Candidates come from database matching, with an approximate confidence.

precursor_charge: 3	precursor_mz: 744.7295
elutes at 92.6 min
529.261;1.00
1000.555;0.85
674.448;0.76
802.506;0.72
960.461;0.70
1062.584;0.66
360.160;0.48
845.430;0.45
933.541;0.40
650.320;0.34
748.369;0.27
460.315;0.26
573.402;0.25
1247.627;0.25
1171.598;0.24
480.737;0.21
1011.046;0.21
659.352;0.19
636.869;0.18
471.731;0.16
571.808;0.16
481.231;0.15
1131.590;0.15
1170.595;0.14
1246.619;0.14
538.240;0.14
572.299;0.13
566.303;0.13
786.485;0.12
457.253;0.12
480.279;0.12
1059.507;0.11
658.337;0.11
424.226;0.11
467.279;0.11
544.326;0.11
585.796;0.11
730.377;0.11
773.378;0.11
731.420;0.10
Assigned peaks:
460.32	y(4)
573.40	y(5)
674.45	y(6)
659.35	b(6)
845.43	b(7)
960.46	b(8)
480.74	b(8)(2+)
529.26	b(9)(2+)
1170.60	b(10)
585.80	b(10)(2+)
471.73	b(8)-H2O(2+)
538.24	int. HVWD
544.33	int. PPIHV
Sequence: DPPIHVWDPIKMETISILK (confidence 90%)
Modified residues: none; Molecular formula: C104H166N24O28S; Theoretical neutral mass: 2231.2024 Da; Error: -16.0 ppm; Matched intensity: 40%; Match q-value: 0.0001; Protein: Echinoderm microtubule-associated protein-like 6 (XAT740_LOCUS42380, A0A815WEN7); Protein positions: 564-582; Residues whose order the peaks leave open: D1-V6, K11-E13, S16-K19

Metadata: This sample is of Adineta vaga origin. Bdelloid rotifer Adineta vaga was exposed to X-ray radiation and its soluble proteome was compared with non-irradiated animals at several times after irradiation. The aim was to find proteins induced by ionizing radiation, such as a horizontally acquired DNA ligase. Recorded for this sample: material: whole animal soluble protein extract. Peptides were produced with trypsin as the protease. Source instrument: timsTOF Pro.